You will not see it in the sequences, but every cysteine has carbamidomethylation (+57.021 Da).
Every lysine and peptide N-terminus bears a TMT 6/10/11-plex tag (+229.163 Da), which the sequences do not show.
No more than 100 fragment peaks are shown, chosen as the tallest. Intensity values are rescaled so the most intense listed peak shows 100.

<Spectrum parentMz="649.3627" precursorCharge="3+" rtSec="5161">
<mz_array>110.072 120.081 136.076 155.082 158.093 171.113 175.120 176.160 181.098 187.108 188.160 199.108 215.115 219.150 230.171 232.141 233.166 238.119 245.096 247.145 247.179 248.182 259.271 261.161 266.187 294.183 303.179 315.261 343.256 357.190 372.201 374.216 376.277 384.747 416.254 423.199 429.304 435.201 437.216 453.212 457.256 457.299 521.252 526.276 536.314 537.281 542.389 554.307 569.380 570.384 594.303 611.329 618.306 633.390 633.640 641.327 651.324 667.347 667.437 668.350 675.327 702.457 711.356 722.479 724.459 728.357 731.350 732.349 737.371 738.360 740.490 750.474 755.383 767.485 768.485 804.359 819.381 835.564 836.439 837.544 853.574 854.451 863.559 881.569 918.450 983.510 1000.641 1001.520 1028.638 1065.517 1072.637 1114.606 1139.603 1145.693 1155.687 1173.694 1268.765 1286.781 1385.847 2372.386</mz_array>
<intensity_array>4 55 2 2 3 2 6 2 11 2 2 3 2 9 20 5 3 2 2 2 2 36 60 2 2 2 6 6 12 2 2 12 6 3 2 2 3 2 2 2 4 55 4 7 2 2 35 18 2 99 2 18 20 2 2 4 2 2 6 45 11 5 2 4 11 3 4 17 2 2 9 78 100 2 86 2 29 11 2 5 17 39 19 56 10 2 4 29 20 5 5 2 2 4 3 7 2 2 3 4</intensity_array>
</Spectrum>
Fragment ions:
175.120	y1 +R
232.141	y2 +G
303.179	y3 +A
374.216	y4 +A
521.252	y5 +M[Oxidation]
618.306	y6 +P
675.327	y7 +G
732.349	y8 +G
819.381	y9 +S
918.450	y10 +V
1065.517	y11 +F
343.256	b1 +I
457.299	b2 +N
570.384	b3 +I
667.437	b4 +P
768.485	b5 +T
881.569	b6 +I
1028.638	b7 +F
158.093	y1-NH3
215.115	y2-NH3
357.190	y4-NH3
457.256	y5-CH4SO
554.307	y6-CH4SO
611.329	y7-CH4SO
668.350	y8-CH4SO
755.383	y9-CH4SO
854.451	y10-CH4SO
1001.520	y11-CH4SO
1114.606	y12-CH4SO
750.474	b5-H2O
863.559	b6-H2O
315.261	a1
429.304	a2
542.389	a3
740.490	a5
853.574	a6
1000.641	a7
155.082	int. GP
171.113	int. PT-CO
181.098	int. PT-H2O
187.108	int. VS
199.108	int. PT
219.150	int. FV-CO
233.166	int. IF-CO
245.096	int. PM[Oxidation]
247.145	int. FV
261.161	int. IF
120.081	immonium F
230.171	whole tag
Matches:
1) INIPTIFVSGGPM[Oxidation]AAGR [0.99]
Formula: C84[13C]4H145N22[15N]O24S; Monoisotopic mass: 1945.0658 Da; Error: +0.2 ppm; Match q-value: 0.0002; Observed mass: 1945.066 Da

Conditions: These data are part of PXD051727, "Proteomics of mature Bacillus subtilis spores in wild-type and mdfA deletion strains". Biological source: Bacillus subtilis PY79. Experimental condition: strain: PY79; material: mature spores; extract: high pH reversed-phase peptide fraction; fraction: 8. Protease for the digest: trypsin. The spectra were recorded on Orbitrap Fusion.